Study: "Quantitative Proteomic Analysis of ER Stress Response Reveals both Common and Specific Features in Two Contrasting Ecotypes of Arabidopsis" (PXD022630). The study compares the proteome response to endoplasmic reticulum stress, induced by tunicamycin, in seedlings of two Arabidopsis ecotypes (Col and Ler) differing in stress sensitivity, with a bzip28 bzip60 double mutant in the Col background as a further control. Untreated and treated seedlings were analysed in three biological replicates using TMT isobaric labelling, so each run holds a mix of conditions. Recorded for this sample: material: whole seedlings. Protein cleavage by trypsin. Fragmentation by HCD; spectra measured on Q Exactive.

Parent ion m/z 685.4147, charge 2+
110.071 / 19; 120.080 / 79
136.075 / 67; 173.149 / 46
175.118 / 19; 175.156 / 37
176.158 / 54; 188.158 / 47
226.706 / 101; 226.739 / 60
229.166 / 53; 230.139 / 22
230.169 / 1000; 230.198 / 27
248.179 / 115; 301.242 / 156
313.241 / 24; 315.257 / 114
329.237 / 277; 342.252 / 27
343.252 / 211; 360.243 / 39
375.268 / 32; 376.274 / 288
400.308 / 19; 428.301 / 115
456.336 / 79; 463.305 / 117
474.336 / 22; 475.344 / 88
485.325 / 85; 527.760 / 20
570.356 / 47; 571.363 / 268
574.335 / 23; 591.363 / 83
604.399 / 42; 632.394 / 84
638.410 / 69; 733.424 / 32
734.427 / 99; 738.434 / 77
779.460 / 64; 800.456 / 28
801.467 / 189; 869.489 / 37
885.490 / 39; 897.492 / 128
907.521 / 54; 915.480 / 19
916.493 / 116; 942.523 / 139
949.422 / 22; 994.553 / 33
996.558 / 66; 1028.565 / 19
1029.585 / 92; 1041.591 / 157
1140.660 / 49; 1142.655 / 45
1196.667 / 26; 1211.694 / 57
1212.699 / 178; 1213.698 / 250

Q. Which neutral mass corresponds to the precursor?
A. Neutral mass: 1368.815 Da; formula: (m/z − 1.00728) × 2.

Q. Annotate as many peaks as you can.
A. 376.274 -> y1 +K(+229.16), 463.305 -> y2 +S, 591.363 -> y3 +Q, 738.434 -> y4 +F, 885.490 -> y5 +F, 942.523 -> y6 +G, 1041.591 -> y7 +V, 329.237 -> b1 +(+229.16)-V, 428.301 -> b2 +V, 485.325 -> b3 +G, 632.394 -> b4 +F, 779.460 -> b5 +F, 907.521 -> b6 +Q, 994.553 -> b7 +S, 574.335 -> y3-NH3, 301.242 -> a1, 400.308 -> a2, 604.399 -> a4, 120.080 -> imm. F, 230.169 -> tag ion

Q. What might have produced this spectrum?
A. (+229.16)-VVGFFQSK(+229.16) 99%
Likely co-fragmented peptide: (+229.16)-LIDYYVK(+229.16) (2+, m/z 686.41): 456.336 -> b2, 475.344 -> y2, 571.363 -> b3, 638.410 -> y3, 734.427 -> b4, 801.467 -> y4, 897.492 -> b5, 916.493 -> y5, 996.558 -> b6, 1029.585 -> y6